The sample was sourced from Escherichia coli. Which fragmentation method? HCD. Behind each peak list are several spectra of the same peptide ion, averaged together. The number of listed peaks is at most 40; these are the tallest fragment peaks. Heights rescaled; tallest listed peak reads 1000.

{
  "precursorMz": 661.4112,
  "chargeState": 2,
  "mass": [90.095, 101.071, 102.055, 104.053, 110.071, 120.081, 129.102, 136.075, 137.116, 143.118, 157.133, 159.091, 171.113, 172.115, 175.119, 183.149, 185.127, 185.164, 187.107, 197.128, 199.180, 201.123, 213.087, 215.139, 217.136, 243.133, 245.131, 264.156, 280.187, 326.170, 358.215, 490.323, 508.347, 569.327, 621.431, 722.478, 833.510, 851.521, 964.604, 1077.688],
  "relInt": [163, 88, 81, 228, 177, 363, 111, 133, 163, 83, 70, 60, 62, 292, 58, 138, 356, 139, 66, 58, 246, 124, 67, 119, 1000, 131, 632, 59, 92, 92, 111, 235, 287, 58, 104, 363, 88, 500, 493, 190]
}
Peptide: MLIIETLPLLR[+10.0083]
Assignment confidence: confident, 99%
Formula: C55[13C]6H110N10[15N]4O15S; Theoretical neutral mass: 1320.8078 Da; Backbone bonds with an ion: 7 of 10; From protein: Pantothenate synthetase (panC, P31663); Protein positions: 1-11
Explained peaks: imm(E) 102.055; imm(M) 104.053; y(1) 185.127; TL-18 internal 197.128; TL internal 215.139; a(2) 217.136; IE internal 243.133; b(2) 245.131; b(3) 358.215; y(4) 508.347; y(5) 621.431; y(6) 722.478; y(7)-18 833.510; y(7) 851.521; y(8) 964.604; y(9) 1077.688